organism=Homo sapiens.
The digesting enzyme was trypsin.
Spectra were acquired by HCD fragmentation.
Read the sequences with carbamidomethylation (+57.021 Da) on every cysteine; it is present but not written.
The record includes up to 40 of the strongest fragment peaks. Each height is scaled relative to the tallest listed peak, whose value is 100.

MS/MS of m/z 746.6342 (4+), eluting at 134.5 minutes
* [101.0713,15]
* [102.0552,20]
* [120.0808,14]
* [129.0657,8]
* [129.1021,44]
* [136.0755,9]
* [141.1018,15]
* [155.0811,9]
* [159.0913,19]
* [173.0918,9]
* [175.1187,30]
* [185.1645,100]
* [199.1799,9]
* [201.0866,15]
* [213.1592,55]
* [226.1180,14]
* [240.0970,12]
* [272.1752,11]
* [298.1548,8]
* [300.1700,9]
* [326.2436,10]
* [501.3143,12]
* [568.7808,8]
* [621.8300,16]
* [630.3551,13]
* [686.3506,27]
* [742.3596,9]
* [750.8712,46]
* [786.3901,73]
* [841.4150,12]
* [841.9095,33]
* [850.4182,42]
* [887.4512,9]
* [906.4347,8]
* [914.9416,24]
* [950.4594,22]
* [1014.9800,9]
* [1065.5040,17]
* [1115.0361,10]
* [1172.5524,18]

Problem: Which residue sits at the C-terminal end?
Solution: Arginine, R.

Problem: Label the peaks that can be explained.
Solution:
y1 175.1187
y4 501.3143
y5 630.3551
y7 887.4512
y10++ 621.8300
y11++ 686.3506
y12++ 750.8712
y13++ 786.3901
y14++ 850.4182
y15++ 914.9416
y16++ 950.4594
y17++ 1014.9800
y18++ 1065.5040
y19++ 1115.0361
y20++ 1172.5524
b2 213.1592
b3 326.2436
y14-H2O++ 841.4150
y14-NH3++ 841.9095
y15-NH3++ 906.4347
a2 185.1645
EA-CO internal 173.0918
EA internal 201.0866
LW-CO internal 272.1752
LW internal 300.1700
immonium Q 101.0713
immonium E 102.0552
immonium W 159.0913

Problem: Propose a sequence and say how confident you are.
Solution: VILWKDVTEAEQAEEQARQEEQVVR
Reliability: 99%
Next best: none

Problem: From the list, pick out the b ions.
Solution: b2 and b3.

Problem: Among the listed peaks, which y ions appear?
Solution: y1, y4, y5, y7, y10, y11, y12, y13, y14, y15, y16, y17, y18, y19 and y20.